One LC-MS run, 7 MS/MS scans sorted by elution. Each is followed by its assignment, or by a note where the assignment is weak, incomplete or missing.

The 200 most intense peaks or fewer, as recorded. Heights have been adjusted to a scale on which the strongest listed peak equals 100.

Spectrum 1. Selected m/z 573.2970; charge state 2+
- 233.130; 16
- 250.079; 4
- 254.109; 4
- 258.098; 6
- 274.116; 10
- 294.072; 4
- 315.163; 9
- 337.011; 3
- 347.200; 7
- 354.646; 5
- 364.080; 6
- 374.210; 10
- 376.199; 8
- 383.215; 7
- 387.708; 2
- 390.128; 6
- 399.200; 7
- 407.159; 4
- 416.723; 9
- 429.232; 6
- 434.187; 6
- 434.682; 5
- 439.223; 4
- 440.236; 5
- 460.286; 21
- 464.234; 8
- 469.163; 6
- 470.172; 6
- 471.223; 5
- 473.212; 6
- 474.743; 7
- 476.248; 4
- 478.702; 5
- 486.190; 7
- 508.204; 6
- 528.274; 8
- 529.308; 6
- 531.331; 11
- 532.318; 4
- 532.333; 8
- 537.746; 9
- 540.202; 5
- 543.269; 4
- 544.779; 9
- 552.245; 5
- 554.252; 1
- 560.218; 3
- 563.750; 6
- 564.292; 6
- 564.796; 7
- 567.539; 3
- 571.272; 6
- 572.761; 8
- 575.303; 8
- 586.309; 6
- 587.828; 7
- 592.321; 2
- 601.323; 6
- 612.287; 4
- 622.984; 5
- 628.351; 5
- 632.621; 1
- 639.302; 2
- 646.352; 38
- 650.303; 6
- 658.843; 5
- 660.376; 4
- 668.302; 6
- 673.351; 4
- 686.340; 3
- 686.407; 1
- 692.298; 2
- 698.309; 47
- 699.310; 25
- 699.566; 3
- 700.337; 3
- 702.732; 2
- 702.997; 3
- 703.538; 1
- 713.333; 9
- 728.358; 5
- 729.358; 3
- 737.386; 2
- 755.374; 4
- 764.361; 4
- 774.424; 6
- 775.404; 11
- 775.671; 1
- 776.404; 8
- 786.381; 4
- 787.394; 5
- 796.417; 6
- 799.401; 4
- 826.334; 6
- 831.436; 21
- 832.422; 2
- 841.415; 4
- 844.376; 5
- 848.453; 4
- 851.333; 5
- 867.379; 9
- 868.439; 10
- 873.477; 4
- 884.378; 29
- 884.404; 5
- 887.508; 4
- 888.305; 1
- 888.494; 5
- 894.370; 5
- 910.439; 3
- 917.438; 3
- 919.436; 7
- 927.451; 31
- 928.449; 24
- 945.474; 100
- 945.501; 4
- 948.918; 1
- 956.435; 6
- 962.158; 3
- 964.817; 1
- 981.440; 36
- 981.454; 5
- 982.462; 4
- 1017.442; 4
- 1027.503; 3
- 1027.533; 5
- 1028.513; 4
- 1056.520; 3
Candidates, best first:
  TVNGQDALATR - 99%
Matched intensity: 32%
Interpreted peaks: {"315.163": "b3", "347.200": "y3", "387.708": "y7²⁺", "399.200": "int. VNGQ", "460.286": "y4", "464.234": "y9-H2O²⁺", "531.331": "y5", "564.292": "p-H2O²⁺", "564.796": "p-NH3²⁺", "628.351": "y6-H2O", "646.352": "y6", "668.302": "b7-H2O", "774.424": "y7", "799.401": "b8", "831.436": "y8", "927.451": "y9-H2O", "928.449": "y9-H2O iso1", "945.474": "y9", "1027.503": "y10-NH3"}

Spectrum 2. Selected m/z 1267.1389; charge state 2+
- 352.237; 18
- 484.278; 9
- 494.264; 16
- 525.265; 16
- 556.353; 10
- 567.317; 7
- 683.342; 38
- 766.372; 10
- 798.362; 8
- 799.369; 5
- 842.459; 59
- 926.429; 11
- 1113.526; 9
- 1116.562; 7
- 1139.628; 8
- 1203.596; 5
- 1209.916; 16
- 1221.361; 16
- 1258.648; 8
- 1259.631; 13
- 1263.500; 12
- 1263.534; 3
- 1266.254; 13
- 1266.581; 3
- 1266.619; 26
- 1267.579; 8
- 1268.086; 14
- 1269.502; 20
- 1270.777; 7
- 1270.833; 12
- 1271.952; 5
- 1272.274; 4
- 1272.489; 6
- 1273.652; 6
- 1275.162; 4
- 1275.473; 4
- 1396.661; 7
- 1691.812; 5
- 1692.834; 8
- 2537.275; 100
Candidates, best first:
  VKDIVTADPSLPNASVQN[Deamidated]GTQYSK - 90%
Matched intensity: 27% | Source protein: Iron complex outermembrane recepter protein (SAMN05444388_11291, A0A1M5TY00) | Protein positions: 637-660 | Organism: Flavobacterium johnsoniae
Interpreted peaks: {"525.265": "y4", "683.342": "y6", "798.362": "y7", "799.369": "y7 iso1", "842.459": "b8", "926.429": "y8", "1139.628": "b11", "1691.812": "y16"}

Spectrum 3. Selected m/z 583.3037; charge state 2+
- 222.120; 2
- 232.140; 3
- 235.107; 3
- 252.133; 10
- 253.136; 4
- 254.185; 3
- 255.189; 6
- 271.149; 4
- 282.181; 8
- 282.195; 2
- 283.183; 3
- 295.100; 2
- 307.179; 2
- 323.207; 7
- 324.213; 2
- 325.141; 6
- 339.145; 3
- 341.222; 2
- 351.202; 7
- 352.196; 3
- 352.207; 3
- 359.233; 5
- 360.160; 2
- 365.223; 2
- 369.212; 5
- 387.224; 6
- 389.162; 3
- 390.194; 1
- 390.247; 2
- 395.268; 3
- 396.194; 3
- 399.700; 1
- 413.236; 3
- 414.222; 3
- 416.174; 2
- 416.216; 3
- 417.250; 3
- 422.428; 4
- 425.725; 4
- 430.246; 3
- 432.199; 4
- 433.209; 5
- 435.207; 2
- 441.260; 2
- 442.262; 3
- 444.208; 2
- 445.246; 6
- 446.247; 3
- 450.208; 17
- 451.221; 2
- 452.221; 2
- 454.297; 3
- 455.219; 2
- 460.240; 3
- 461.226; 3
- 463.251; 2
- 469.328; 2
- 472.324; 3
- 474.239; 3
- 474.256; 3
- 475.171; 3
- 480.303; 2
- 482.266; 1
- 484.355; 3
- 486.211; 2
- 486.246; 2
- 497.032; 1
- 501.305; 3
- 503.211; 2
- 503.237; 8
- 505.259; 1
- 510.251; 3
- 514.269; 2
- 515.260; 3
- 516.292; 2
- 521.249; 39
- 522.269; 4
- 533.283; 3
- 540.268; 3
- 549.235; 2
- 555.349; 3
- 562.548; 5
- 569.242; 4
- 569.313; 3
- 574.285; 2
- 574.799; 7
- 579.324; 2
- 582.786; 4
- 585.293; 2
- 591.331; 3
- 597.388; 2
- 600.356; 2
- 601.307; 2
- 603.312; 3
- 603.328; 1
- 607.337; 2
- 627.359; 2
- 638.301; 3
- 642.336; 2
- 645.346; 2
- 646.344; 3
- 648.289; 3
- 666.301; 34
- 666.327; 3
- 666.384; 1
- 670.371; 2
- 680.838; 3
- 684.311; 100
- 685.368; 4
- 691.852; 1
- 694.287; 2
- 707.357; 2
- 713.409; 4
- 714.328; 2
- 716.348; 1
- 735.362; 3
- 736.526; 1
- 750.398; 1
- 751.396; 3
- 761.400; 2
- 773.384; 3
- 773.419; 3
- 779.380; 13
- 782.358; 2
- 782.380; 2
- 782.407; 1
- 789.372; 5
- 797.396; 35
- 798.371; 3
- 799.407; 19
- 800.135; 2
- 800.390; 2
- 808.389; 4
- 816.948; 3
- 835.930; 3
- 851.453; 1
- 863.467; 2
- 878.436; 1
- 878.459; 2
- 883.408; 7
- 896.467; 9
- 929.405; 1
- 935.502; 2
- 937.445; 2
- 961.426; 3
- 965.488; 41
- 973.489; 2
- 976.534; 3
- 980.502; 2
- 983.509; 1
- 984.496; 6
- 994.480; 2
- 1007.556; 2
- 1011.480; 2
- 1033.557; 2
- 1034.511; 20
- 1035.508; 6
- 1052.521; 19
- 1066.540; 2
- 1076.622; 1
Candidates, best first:
  LSS[Dehydrated]VLYASMGR - 90%
Matched intensity: 53%
Interpreted peaks: {"232.140": "y2", "235.107": "int. YA", "252.133": "b3-H2O", "253.136": "b3-H2O iso1", "282.181": "int. S[Dehydrated]VL", "283.183": "int. S[Dehydrated]VL iso1", "351.202": "b4-H2O", "352.207": "b4-H2O iso1", "369.212": "b4", "390.194": "y7-H2O²⁺", "432.199": "y4-H2O", "445.246": "int. S[Dehydrated]VLY", "446.247": "int. S[Dehydrated]VLY iso1", "450.208": "y4", "474.239": "y9-H2O²⁺", "503.237": "y5-H2O", "521.249": "y5", "666.301": "y6-H2O", "684.311": "y6", "779.380": "y7-H2O", "797.396": "y7", "878.459": "y8-H2O", "896.467": "y8", "965.488": "y9", "973.489": "b10-H2O", "1034.511": "y10-H2O", "1035.508": "y10-H2O iso1", "1052.521": "y10"}

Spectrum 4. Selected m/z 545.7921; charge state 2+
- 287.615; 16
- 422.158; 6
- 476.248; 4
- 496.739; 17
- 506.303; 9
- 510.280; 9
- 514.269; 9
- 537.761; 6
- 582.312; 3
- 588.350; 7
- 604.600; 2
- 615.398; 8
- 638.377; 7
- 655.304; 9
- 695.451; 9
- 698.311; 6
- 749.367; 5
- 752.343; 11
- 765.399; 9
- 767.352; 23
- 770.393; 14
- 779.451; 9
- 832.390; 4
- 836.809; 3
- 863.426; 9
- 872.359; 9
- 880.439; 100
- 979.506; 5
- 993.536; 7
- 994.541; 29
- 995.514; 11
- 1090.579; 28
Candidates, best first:
  PIIEEYAQK - 98%
Matched intensity: 43%
Interpreted peaks: {"422.158": "int. EEY", "582.312": "b5", "767.352": "y6", "863.426": "y7-NH3", "880.439": "y7", "993.536": "y8", "1090.579": "p"}

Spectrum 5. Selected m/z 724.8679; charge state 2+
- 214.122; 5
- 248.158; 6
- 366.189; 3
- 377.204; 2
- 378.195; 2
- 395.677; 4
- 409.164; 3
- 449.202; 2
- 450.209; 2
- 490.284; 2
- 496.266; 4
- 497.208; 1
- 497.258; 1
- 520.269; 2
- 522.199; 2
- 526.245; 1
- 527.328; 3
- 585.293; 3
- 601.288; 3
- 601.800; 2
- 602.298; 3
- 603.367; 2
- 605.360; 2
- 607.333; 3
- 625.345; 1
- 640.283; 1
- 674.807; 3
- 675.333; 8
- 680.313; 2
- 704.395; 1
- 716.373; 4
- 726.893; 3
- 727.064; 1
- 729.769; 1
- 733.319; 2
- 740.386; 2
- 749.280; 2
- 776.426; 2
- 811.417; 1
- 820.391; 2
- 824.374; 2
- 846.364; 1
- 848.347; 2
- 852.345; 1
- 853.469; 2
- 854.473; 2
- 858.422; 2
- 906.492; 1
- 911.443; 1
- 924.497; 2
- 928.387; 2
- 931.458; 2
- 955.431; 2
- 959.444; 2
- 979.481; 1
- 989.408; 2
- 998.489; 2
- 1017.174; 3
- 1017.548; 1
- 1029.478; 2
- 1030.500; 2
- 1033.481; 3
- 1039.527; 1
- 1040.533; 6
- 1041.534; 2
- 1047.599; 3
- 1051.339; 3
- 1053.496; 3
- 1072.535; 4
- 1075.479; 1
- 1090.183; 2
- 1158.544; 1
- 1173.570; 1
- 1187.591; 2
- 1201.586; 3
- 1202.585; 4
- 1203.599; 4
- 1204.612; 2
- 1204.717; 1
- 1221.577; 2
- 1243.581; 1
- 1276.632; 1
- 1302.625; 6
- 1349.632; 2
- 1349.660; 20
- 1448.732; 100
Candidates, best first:
  VFYDAIDIIETK, carrying a sodium ion in place of a proton (+21.982 Da) at an undetermined site - 90%
Source protein: Small ribosomal subunit protein uS7 (rpsG, A5FMY4) | Protein positions: 41-52 | Organism: Flavobacterium johnsoniae
Interpreted peaks: {"248.158": "y2", "377.204": "y3", "490.284": "y4", "520.269": "y9²⁺", "601.800": "y10²⁺", "602.298": "y10²⁺ iso1", "603.367": "y5", "675.333": "y11²⁺", "740.386": "y6", "846.364": "b7", "853.469": "y7", "906.492": "y8-H2O", "924.497": "y8", "931.458": "a8", "959.444": "b8", "1039.527": "y9", "1072.535": "b9", "1201.586": "b10", "1202.585": "y10", "1203.599": "y10 iso1", "1204.612": "y10 iso2", "1302.625": "b11", "1349.660": "y11", "1448.732": "p"}

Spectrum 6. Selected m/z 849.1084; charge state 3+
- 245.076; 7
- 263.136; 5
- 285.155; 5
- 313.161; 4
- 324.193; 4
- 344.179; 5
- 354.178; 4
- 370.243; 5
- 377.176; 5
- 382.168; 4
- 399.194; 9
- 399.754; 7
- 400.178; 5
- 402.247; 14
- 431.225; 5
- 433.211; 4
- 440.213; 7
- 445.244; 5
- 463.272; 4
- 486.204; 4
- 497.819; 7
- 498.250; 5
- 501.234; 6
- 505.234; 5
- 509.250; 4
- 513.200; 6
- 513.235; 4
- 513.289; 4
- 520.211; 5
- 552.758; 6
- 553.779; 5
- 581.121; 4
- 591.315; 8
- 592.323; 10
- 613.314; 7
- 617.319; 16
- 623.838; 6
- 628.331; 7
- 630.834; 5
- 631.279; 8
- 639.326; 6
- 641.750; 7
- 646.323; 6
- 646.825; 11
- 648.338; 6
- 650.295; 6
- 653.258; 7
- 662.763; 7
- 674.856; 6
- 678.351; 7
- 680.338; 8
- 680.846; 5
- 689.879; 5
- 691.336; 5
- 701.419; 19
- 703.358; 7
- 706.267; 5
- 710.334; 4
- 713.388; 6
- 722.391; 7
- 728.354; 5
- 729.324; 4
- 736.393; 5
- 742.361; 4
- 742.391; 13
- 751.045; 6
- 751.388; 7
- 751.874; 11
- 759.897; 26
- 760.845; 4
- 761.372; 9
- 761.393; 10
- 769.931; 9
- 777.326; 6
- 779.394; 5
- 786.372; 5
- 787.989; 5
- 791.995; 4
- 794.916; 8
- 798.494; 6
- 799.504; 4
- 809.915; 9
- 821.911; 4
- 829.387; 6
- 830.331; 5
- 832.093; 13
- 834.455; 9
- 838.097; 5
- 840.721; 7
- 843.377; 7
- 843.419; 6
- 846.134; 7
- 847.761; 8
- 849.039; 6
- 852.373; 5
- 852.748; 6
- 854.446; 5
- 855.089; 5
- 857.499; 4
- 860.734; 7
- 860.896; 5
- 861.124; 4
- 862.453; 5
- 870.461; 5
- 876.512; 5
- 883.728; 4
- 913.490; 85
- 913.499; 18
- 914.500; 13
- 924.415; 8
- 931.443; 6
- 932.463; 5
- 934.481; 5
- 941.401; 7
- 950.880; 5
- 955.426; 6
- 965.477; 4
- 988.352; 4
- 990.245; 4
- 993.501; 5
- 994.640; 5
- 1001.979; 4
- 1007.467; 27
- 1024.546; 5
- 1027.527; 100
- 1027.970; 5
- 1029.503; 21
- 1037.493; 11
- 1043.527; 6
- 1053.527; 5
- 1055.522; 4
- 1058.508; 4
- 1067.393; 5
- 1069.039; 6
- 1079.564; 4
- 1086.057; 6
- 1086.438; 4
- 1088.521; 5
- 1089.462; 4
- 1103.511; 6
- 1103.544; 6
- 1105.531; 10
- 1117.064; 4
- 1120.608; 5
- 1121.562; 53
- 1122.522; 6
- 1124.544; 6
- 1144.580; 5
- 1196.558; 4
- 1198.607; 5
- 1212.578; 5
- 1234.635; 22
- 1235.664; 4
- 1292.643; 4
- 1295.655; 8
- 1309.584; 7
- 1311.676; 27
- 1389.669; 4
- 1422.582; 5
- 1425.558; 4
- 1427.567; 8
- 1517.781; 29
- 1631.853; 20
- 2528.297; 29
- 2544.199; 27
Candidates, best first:
  YVINTSTNN[Deamidated]IIGNINPDWIGGIR - 50%
  YVINTSTN[Deamidated]NIIGNINPDWIGGIR - 35%
Source protein: SusC-like TonB-dependent receptor (Fjoh_0403, A5FMY7) | Protein positions: 882-904 | Organism: Flavobacterium johnsoniae
Interpreted peaks, taking the likeliest candidate: {"263.136": "b2", "285.155": "int. IGN", "402.247": "y4", "440.213": "int. INPD", "591.315": "b5", "678.351": "b6", "701.419": "y6", "761.393": "b7-H2O", "779.394": "b7", "843.419": "p-NH3³⁺", "913.490": "y8", "914.500": "y8 iso1", "934.481": "y17²⁺", "1027.527": "y9", "1103.544": "b10-H2O", "1121.562": "b10", "1234.635": "b11", "1311.676": "y12"}

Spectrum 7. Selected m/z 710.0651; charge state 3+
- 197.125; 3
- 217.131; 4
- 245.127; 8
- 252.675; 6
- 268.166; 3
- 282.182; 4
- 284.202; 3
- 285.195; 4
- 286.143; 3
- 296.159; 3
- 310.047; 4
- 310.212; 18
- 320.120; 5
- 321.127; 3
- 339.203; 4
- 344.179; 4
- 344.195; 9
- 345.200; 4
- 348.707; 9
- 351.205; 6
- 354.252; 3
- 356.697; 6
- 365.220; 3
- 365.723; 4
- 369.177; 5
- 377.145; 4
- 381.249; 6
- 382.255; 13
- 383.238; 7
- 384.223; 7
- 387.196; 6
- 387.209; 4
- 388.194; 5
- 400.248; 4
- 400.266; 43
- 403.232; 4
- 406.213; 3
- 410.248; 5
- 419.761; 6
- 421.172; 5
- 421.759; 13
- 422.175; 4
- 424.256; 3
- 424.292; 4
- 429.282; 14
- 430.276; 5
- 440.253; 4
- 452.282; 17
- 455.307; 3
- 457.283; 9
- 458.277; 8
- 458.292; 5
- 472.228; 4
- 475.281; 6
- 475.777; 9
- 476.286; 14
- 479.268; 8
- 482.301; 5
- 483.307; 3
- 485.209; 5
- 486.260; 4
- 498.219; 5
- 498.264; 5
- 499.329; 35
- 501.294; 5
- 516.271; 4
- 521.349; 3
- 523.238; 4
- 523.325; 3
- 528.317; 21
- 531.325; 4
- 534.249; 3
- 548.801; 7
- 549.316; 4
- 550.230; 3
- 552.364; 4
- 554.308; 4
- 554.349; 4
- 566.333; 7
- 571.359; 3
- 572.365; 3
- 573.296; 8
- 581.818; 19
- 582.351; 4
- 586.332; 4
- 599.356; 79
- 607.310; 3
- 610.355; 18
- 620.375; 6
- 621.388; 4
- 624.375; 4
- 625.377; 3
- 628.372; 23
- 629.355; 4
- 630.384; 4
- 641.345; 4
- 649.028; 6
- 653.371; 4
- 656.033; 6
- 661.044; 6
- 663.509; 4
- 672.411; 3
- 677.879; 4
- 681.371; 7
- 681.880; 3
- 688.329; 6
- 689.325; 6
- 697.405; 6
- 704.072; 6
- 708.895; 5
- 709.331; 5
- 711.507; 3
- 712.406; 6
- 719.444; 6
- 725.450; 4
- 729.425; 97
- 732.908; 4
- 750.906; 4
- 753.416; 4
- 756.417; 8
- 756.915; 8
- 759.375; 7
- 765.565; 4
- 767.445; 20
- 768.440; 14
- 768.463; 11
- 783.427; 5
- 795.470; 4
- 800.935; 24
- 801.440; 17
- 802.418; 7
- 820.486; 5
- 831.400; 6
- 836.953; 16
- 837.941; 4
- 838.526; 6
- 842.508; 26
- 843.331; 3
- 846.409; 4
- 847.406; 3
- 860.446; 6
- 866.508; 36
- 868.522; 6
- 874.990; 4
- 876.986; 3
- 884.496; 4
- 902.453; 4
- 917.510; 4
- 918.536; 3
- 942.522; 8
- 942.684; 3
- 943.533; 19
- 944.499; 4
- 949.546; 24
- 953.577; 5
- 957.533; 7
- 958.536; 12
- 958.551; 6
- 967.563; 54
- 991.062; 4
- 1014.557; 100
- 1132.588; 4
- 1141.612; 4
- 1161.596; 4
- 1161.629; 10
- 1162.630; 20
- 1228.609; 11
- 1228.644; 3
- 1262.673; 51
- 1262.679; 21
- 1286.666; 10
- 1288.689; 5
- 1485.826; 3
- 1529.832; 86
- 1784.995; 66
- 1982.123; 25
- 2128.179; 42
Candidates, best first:
  FPVLAAPAVTFGDITEVPKR - 95%
Matched intensity: 61% | Source protein: RagB/SusD domain protein (Fjoh_0404, A5FMX2) | Protein positions: 433-452 | Organism: Flavobacterium johnsoniae
Interpreted peaks: {"217.131": "a2", "245.127": "b2", "268.166": "int. PAV", "310.212": "int. PVL", "339.203": "int. APAV", "344.179": "int. ITE", "344.195": "b3", "345.200": "b3 iso1", "356.697": "y6-NH3²⁺", "365.220": "y6²⁺", "381.249": "int. PVLA", "382.255": "y3-H2O", "383.238": "y3-NH3", "400.266": "y3", "421.172": "int. TFGD", "421.759": "y7²⁺", "429.282": "a4", "457.283": "b4", "479.268": "y8²⁺", "482.301": "y4-NH3", "499.329": "y4", "528.317": "b5", "571.359": "a6", "599.356": "b6", "610.355": "y5-H2O", "628.372": "y5", "661.044": "y19³⁺", "681.371": "y12²⁺", "704.072": "p-H2O³⁺", "712.406": "y6-NH3", "729.425": "y6", "756.417": "y14-H2O²⁺", "756.915": "y14-H2O²⁺ iso1", "767.445": "b8", "800.935": "y15²⁺", "801.440": "y15²⁺ iso1", "842.508": "y7", "866.508": "b9", "884.496": "y17-NH3²⁺", "942.522": "y18²⁺", "949.546": "b10-H2O", "957.533": "y8", "967.563": "b10", "991.062": "y19²⁺", "1014.557": "y9", "1161.629": "y10", "1262.673": "y11", "1286.666": "b13", "1529.832": "y14", "1784.995": "y17", "2128.179": "p"}

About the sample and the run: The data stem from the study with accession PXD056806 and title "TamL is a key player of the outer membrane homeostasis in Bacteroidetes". The sample originates from Flavobacterium johnsoniae. The sample: medium: CYE medium. The enzyme used for digestion was trypsin. These spectra were measured on timsTOF Pro.